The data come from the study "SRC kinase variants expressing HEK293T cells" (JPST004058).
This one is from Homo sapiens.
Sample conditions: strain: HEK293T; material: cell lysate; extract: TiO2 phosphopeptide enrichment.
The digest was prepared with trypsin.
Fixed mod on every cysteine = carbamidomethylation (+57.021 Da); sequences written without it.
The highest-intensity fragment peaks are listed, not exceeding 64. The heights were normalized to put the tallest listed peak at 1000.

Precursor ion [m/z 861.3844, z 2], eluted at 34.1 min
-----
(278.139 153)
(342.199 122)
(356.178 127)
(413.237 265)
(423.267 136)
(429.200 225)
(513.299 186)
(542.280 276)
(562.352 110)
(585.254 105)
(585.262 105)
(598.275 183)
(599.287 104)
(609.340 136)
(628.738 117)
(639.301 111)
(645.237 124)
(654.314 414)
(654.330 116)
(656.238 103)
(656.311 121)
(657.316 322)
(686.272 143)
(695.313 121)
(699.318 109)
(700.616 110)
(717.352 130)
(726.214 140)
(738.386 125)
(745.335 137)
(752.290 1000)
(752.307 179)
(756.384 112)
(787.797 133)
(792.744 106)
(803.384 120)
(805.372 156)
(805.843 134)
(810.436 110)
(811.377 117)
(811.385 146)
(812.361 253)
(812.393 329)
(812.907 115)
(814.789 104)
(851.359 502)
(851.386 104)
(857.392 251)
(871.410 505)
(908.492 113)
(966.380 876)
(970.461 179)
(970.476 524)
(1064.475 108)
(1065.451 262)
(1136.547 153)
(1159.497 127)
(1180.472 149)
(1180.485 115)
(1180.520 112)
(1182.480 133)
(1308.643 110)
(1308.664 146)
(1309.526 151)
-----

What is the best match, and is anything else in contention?
LLDAEDVDVPS(ph)PDEK
Certainty: 0.99

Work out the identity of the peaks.
mz,ion
342.199,b3
413.237,b4
429.200,internal LDAE
542.280,b5
639.301,b6-18
654.314,y6-98
657.316,b6
699.318,y13-98(2+)
752.290,y6
756.384,b7
812.393,precursor-98(2+)
851.359,y7
871.410,b8
966.380,y8
970.476,b9
1065.451,y9
1136.547,b11-98
1180.472,y10
1309.526,y11

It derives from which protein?
Microtubule-actin cross-linking factor 1, isoforms 1/2/3/4/5 (MACF1, Q9UPN3), residues 270 to 284.